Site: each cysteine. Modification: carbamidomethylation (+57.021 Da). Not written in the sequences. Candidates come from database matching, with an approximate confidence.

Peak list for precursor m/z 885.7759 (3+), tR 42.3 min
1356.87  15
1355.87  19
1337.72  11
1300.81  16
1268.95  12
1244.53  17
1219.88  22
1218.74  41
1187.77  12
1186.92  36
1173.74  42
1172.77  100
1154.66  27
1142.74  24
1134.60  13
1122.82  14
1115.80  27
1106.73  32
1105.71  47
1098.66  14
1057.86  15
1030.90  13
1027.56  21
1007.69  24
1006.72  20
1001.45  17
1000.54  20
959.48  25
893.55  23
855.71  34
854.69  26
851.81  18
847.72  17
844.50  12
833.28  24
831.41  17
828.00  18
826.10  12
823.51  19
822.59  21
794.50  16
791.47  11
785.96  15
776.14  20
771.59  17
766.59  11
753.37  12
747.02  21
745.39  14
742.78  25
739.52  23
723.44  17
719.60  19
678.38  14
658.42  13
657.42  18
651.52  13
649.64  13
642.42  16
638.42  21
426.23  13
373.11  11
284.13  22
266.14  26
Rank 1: APDEEDHVLVLHKGNFDEALAAHK (confidence 99%)
Calculated mass: 2654.3089 Da
Precursor mass error: -1.1 ppm
Intensity explained: 56%
Bonds covered: 14 of 23
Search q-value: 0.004
Order not fixed by the main ion series: A1-P2, D3-E5, G14-N15, E18-L20, A21-K24
Annotation: y4 426.23; y7 739.52; y8 854.69; y11 1172.77; y12 1300.81; y13^2+ 719.60; y14^2+ 776.14; y18^2+ 1000.54; y19^2+ 1057.86; y22^2+ 1244.53; b6 657.42; b7 794.50; b8 893.55; b9 1006.72; b10 1105.71; b11 1218.74; b12 1355.87; b12^2+ 678.38; b13^2+ 742.78; b15^2+ 828.00; y10-NH3 1098.66; y11-H2O 1154.66; b3 or y2 284.13; y10 or b20^2+ 1115.80; y21^2+ or b22^2+ 1186.92; b10 M+1 1106.73; y11 M+1 1173.74; b11 M+1 1219.88; b12 M+1 1356.87

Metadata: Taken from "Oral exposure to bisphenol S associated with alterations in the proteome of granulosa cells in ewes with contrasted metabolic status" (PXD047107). The sample is from Ovis aries. Protease for the digest: trypsin. Data acquired on LTQ Orbitrap Velos. Fragment masses are of low resolution, good to about 0.5 m/z.